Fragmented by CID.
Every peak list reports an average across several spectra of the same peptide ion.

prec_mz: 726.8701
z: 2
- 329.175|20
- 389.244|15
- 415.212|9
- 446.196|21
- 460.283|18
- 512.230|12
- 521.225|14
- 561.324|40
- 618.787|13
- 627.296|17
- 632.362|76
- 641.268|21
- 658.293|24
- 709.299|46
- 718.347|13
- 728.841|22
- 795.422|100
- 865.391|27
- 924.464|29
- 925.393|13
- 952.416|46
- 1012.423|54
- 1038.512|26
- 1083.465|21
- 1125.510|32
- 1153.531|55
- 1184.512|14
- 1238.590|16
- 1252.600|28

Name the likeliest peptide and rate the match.
SIVDNEYATATIR (99%)

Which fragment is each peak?
795.42	y7
632.36	y6
1153.53	y10
561.32	y5
924.46	y8
1252.60	y11
1038.51	y9
658.29	b6
641.27	b6-NH3
460.28	y4
389.24	y3
718.35	precursor-NH3++
512.23	b5-NH3
415.21	b4

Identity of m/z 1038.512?
m/z 1038.512 is y9: the last 9 residues (NEYATATIR), charge 1+.